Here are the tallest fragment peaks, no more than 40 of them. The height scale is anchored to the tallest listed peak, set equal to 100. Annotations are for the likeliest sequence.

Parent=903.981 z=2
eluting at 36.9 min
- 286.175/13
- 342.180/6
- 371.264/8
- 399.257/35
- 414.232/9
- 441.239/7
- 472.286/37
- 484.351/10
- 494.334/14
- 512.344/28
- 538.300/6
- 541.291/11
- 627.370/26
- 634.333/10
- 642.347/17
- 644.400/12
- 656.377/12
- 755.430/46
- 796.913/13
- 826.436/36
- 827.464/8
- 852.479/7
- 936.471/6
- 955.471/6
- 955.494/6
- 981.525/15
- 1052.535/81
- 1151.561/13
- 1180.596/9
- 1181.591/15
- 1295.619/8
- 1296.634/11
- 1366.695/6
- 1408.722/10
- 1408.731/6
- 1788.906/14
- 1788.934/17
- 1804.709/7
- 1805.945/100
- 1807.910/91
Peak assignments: 472.286 is y4, 826.436 is y7, 955.494 is y8, 1052.535 is y9, 1180.596 is y10, 1295.619 is y11, 1408.722 is y12, 796.913 is y14^2, 286.175 is b3, 399.257 is b4, 512.344 is b5, 627.370 is b6, 755.430 is b7, 852.479 is b8, 981.525 is b9, 494.334 is b5-18, 371.264 is a4, 484.351 is a5
Possible identities:
1. TLALLDQPEPQEPTVR, probability 99%
Modified residues: none; Matched intensity: 51%; Backbone bonds with an ion: 9 of 15; Observed mass: 1805.947 Da; Residues the ladder does not order: T1-L2, P10-E12, P13-R16

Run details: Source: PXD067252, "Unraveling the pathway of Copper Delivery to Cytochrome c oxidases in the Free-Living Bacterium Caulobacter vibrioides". The biological material was derived from Caulobacter vibrioides NA1000. Experimental condition: strain: NA1000; material: whole cells. For digestion, trypsin was used. Mass spectrometer used: timsTOF Pro.